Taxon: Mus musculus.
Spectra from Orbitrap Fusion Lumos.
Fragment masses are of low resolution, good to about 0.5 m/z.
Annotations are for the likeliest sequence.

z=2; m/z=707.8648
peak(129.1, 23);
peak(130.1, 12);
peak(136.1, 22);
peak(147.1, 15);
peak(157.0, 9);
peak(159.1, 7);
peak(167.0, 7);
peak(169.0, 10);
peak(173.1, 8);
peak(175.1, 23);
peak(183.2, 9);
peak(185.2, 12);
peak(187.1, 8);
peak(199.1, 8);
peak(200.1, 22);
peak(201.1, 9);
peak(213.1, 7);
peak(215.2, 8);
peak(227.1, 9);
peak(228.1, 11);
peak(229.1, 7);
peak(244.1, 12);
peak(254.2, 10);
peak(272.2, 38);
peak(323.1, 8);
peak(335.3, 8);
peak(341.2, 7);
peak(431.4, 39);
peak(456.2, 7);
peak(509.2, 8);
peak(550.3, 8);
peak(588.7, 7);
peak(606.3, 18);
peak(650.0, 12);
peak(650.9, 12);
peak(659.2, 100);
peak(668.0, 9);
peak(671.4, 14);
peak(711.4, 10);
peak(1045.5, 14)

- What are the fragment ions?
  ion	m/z
y1+	175.1
y2+	272.2
b2+	228.1
b4+	456.2
b6+	711.4
y1-H2O+	157.0
y2-H2O+	254.2
y5-H3PO4+	509.2
y6-H3PO4+	606.3
b3-H2O+	323.1
b10-H3PO4+	1045.5
a2+	200.1
precursor-H3PO4++	659.2

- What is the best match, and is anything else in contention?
  NILDVRPPAS[+79.9663]PR (confident, 99%)